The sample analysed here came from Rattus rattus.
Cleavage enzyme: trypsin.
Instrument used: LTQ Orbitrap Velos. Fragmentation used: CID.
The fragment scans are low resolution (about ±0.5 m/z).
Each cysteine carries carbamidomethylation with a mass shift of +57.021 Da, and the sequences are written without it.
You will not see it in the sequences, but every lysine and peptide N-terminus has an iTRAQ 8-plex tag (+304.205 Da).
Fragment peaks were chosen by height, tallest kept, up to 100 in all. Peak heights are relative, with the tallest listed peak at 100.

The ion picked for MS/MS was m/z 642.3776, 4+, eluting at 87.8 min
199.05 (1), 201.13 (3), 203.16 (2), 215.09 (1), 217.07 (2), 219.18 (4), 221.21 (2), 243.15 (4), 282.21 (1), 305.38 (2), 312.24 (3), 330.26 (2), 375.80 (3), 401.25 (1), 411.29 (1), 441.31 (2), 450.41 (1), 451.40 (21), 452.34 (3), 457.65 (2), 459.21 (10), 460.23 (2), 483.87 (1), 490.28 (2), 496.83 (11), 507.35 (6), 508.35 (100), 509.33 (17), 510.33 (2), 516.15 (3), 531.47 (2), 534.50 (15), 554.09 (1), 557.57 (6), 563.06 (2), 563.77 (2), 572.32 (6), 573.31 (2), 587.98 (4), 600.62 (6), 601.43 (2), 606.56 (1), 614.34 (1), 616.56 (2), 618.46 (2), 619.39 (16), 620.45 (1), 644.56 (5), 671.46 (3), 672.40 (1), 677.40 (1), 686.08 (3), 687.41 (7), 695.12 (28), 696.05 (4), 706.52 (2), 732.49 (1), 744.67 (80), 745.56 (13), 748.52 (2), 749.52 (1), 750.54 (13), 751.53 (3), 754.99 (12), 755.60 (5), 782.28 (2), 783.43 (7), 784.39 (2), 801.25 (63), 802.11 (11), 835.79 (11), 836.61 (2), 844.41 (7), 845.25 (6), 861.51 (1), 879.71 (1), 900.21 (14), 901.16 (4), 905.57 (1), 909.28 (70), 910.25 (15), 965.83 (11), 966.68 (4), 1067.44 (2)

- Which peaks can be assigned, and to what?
  375.80 → y4^2
451.40 → y1
452.34 → y1 iso1
508.35 → y2
509.33 → y2 iso1
587.98 → b8^2
619.39 → y3-18
620.45 → y3-18 iso1
695.12 → b10^2
744.67 → b11^2
750.54 → y4
751.53 → y4 iso1
801.25 → b12^2
835.79 → b13-18^2
900.21 → b14-18^2
909.28 → b14^2
965.83 → b15^2

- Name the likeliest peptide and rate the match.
  GVSELDRLTLVISELEGK (99%)

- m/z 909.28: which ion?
  The ion observed at m/z 909.28 is b14^2. It represents the first 14 residues (GVSELDRLTLVISE), charge 2+.

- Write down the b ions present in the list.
  b8, b10, b11, b12, b14 and b15.

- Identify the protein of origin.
  Tripartite motif-containing protein 26 (Trim26, P62603, Rattus norvegicus), residues 228 to 245 (shared; other genes: 1).

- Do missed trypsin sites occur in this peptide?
  Cleavage was missed after R7, for a total of 1.